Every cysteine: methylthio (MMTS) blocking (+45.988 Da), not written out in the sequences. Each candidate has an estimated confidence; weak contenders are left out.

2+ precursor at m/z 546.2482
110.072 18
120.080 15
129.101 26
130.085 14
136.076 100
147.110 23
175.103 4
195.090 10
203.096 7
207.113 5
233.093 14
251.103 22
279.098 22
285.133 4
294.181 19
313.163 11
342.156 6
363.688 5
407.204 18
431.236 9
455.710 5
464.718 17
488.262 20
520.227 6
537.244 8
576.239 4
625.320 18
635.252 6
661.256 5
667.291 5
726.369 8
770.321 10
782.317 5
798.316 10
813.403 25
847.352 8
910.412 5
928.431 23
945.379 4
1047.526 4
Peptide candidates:
* YDSTHGHFK	firm
PTMs: none | Molecular formula: C49H66N14O15 | Calculated mass: 1090.4832 Da | Explained intensity: 84% | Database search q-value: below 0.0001 | Protein: Glyceraldehyde-3-phosphate dehydrogenase (GAPDH, P00356) | Residues: 47-55 | Order not fixed by the main ion series: none
Fragment assignments: y2 294.18, y3 431.24, y4 488.26, y5 625.32, y5 2+ 313.16, y6 726.37, y6 2+ 363.69, y7 813.40, y7 2+ 407.20, y8 928.43, y8 2+ 464.72, b2 279.10, b6 661.26, b7 798.32, b8 945.38, y1-H2O 129.10, y1-NH3 130.09, y8-H2O 910.41, y8-H2O 2+ 455.71, a2 251.10, a7 770.32, p-H2O 2+ 537.24, internal HG 195.09, internal HF 285.13, internal GHF 342.16, Imm-H 110.07, Imm-F 120.08, Imm-Y 136.08

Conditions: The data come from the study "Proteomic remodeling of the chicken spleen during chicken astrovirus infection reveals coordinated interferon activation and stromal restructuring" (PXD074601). Taxon: Gallus gallus. The proteins underwent trypsin digestion. Source instrument: Q Exactive.